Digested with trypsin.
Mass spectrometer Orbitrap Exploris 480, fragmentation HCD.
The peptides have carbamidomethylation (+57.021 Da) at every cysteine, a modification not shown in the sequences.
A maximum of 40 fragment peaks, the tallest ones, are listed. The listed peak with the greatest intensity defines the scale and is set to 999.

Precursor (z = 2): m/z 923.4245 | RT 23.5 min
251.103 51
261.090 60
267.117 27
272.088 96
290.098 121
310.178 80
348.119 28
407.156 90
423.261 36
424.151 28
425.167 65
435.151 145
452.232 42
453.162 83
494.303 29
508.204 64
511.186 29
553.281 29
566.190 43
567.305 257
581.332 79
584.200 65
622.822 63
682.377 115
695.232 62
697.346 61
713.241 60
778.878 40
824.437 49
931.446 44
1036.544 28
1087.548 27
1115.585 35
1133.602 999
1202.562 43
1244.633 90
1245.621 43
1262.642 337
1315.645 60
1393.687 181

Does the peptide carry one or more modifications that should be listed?
Yes, the peptide has biotinylation on K8.

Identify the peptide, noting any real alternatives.
SDSYMEPK(+226.08)TSALYK, 0.90

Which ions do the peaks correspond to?
internal SY at 251.103, internal ME at 261.090, b3-H2O at 272.088, b3 at 290.098, y2 at 310.178, y3 at 423.261, internal YME at 424.151, a4 at 425.167, b4-H2O at 435.151, internal PK(+226.08) at 452.232, b4 at 453.162, y4 at 494.303, internal SYME at 511.186, internal PK(+226.08)T at 553.281, b5-H2O at 566.190, y8(2+) at 567.305, y5 at 581.332, b5 at 584.200, y9-H2O(2+) at 622.822, y6 at 682.377, b6-H2O at 695.232, y10(2+) at 697.346, b6 at 713.241, y11(2+) at 778.878, internal PK(+226.08)TSAL at 824.437, y7 at 1036.544, y8-H2O at 1115.585, y8 at 1133.602, y9-H2O at 1244.633, y9-NH3 at 1245.621, y9 at 1262.642, y10 at 1393.687

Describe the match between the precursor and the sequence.
Calculated m/z 923.4235 implies an error of +1.1 ppm.

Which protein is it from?
DUF2088 domain-containing protein (HNV28_14815, A0A7Y4HDI6), residues 233 to 246 (shared; other genes: 1).

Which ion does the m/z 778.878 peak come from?
Ion y11(2+) is the peak at m/z 778.878: the last 11 residues (YMEPKTSALYK), charge 2+.